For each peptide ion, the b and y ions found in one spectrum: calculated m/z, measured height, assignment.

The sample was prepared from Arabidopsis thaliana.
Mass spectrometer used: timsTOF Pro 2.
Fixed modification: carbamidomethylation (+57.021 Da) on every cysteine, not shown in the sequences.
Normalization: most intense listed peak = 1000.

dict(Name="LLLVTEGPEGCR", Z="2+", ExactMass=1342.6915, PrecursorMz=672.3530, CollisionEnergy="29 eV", ions=[(1004.45,786,"y9+"),(905.38,539,"y8+"),(804.33,539,"y7+"),(675.29,513,"y6+"),(340.26,1000,"b3+")])

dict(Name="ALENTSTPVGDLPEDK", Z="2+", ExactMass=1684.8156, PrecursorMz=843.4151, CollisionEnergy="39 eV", ions=[(1372.66,651,"y13+"),(1258.62,449,"y12+"),(1157.57,697,"y11+"),(1070.54,807,"y10+"),(970.48,725,"b10+"),(969.49,826,"y9+"),(773.37,853,"y7+"),(717.34,624,"b7+"),(601.32,1000,"y5+"),(529.26,734,"b5+"),(488.24,835,"y4+")])

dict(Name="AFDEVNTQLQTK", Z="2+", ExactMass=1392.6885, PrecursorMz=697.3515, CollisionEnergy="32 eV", ions=[(1175.59,646,"y10+"),(1060.56,283,"y9+"),(931.52,708,"y8+"),(905.40,1000,"b8+"),(832.45,662,"y7+"),(777.34,575,"b7+"),(718.41,402,"y6+"),(617.36,669,"y5+"),(562.25,551,"b5+"),(489.30,606,"y4+"),(463.18,771,"b4+")])

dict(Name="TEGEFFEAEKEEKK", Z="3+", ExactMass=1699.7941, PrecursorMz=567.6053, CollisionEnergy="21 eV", ions=[(990.51,550,"y8+"),(800.38,836,"y13++"),(735.86,750,"y12++"),(707.35,807,"y11++"),(661.39,186,"y5+"),(642.83,757,"y10++"),(564.23,743,"b5+"),(231.10,1000,"b2+")])

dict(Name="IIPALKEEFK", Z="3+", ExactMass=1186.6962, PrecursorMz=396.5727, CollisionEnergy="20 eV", ions=[(864.48,170,"y7+"),(793.45,459,"y6+"),(680.36,232,"y5+"),(481.27,526,"y8++"),(432.74,1000,"y7++"),(294.18,500,"y2+")])

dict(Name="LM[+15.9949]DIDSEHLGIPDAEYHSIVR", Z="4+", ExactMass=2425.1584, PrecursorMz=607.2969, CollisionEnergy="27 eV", ions=[(1186.59,94,"y10+"),(1127.50,301,"b10+"),(1089.53,262,"y9+"),(1026.01,360,"y18++"),(974.51,259,"y8+"),(957.40,290,"b8+"),(911.96,315,"y16++"),(903.47,490,"y7+"),(820.34,339,"b7+"),(803.92,322,"y14++"),(774.43,465,"y6+"),(762.36,374,"b14++"),(735.39,182,"y13++"),(726.84,556,"b13++"),(678.85,367,"y12++"),(620.80,381,"b11++"),(611.36,724,"y5+"),(604.26,217,"b5+"),(593.80,1000,"y10++"),(564.26,210,"b10++"),(535.74,157,"b9++"),(489.24,315,"b4+"),(487.76,413,"y8++"),(479.20,287,"b8++"),(474.30,587,"y4+"),(387.72,465,"y6++"),(376.15,430,"b3+"),(306.18,510,"y5++"),(261.13,689,"b2+")])

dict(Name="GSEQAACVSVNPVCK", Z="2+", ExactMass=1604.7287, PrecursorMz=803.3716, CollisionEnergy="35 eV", ions=[(1204.58,250,"y11+"),(1133.54,807,"y10+"),(1103.48,643,"b11+"),(1062.51,571,"y9+"),(902.48,64,"y8+"),(803.41,250,"y7+"),(803.34,529,"b8+"),(716.38,371,"y6+"),(704.27,1000,"b7+"),(503.26,821,"y4+"),(473.20,536,"b5+")])

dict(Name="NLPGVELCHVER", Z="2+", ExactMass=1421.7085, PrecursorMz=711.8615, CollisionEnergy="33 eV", ions=[(1195.59,636,"y10+"),(1098.54,420,"y9+"),(813.40,432,"y6+"),(700.32,614,"y5+"),(540.29,1000,"y4+"),(304.16,727,"y2+")])

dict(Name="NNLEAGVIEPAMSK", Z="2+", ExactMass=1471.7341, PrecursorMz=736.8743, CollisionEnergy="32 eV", ions=[(1326.64,439,"b13+"),(1131.57,629,"y11+"),(1002.53,644,"y10+"),(931.49,333,"y9+"),(874.47,682,"y8+"),(811.43,697,"b8+"),(775.40,720,"y7+"),(662.32,1000,"y6+"),(599.28,735,"b6+"),(542.26,682,"b5+"),(533.28,856,"y5+"),(471.22,629,"b4+"),(365.19,758,"y3+"),(342.18,803,"b3+")])